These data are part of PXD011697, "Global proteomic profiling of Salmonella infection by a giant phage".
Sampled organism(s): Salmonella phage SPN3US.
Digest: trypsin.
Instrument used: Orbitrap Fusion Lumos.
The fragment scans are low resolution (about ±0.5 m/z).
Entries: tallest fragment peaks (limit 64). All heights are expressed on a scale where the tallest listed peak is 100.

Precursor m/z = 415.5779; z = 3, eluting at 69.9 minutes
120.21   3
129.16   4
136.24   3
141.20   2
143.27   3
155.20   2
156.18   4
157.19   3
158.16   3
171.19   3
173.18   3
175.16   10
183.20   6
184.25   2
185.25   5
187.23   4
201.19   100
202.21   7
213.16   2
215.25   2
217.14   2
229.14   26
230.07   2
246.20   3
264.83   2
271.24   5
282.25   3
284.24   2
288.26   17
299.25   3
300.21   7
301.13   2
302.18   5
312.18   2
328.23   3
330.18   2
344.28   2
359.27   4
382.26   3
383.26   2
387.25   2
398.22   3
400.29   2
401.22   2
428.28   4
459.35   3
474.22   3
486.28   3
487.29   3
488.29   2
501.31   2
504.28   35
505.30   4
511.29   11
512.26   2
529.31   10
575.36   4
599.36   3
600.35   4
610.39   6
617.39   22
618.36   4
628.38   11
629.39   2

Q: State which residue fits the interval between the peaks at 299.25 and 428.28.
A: Measured gap 129.03 versus residue mass 129.04: a match to glutamate (E).

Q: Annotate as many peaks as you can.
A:
m/z 504.28: y4
m/z 617.39: y5
m/z 288.26: y2
m/z 628.38: b6
m/z 511.29: b5-H2O
m/z 175.16: y1
m/z 529.31: b5
m/z 428.28: b4
m/z 505.30: y4 isotope
m/z 618.36: y5 isotope
m/z 299.25: b3
m/z 629.39: b6 isotope

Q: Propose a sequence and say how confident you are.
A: KGIETVLSELR [almost certain, 99%]

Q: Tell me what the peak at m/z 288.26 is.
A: m/z 288.26 represents y2, namely the last 2 residues (LR), charge 1+.

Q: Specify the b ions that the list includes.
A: b3, b4, b5 and b6.

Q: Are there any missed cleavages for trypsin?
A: Cleavage did not occur after K1; the total is 1.